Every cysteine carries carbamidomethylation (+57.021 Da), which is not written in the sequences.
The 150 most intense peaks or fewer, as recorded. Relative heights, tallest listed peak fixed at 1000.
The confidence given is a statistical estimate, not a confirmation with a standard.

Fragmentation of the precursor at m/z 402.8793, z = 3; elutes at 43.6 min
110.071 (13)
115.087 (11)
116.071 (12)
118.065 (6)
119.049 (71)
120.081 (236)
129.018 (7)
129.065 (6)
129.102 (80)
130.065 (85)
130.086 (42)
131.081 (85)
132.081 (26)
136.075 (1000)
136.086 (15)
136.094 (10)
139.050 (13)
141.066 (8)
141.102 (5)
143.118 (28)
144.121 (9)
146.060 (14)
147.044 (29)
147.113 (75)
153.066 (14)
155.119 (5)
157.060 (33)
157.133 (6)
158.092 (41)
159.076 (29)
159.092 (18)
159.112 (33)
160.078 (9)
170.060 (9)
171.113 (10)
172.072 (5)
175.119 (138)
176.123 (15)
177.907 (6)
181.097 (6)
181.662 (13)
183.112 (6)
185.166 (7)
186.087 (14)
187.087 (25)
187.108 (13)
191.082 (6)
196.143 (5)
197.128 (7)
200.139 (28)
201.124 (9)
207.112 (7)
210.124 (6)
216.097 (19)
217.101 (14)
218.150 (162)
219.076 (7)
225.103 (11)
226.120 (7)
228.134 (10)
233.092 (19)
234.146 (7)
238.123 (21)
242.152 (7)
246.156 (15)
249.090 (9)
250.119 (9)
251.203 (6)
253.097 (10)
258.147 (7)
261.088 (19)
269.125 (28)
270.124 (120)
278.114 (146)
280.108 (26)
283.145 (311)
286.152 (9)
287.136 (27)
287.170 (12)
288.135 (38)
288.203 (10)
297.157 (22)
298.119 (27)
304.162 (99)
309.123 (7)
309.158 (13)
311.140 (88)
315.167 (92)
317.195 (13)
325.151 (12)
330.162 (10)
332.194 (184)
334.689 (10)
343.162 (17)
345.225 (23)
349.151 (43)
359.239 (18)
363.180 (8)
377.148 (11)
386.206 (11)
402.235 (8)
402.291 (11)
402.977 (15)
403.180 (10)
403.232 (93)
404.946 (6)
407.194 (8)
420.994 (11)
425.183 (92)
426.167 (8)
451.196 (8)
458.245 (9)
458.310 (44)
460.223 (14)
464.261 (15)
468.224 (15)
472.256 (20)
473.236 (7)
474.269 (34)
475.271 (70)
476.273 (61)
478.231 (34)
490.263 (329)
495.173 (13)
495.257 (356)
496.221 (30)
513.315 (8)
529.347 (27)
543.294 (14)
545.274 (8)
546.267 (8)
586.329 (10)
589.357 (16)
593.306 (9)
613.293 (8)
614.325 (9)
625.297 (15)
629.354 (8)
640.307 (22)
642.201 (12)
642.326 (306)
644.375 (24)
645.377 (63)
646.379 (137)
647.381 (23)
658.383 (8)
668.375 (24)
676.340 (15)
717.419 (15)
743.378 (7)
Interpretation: SREVAAEFAAR
Probability correct: 90%
PTMs: none
Elemental formula: C51H83N17O17
Mass error: +0.7 ppm
Matched intensity: 9%
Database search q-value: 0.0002
Protein match: Carboxylic ester hydrolase (lipT, O53488)
Position in protein: 238-248
Protein's organism: Mycobacterium tuberculosis
Measured neutral mass: 1205.616 Da
Residues whose order the peaks leave open: S1-V4
Identified fragments:
- imm(F), 120.081
- y1+, 175.119
- y1-NH3+, 158.092
- y5++, 297.157
- b4+, 472.256
- y4+, 464.261
- y1+ isotope, 176.123
- y2+, 246.156
- b5+, 543.294
- y3+, 317.195
- a6+, 586.329
- y5+, 593.306
- b6+, 614.325
- b7-H2O++, 363.180
- y9-H2O++, 473.236
- b7+, 743.378
Probable second peptide in the scan: SAGLGLER (2+), giving b2+ 159.076, b3+ 216.097, y2+ 304.162, b5+ 386.206, y4+ 474.269, y6+ 644.375

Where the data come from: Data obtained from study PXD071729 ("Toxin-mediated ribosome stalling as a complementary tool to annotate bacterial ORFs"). Sample organism: Mycobacterium tuberculosis H37Rv. The peptides come from proteins digested with trypsin. Source instrument: Orbitrap Eclipse.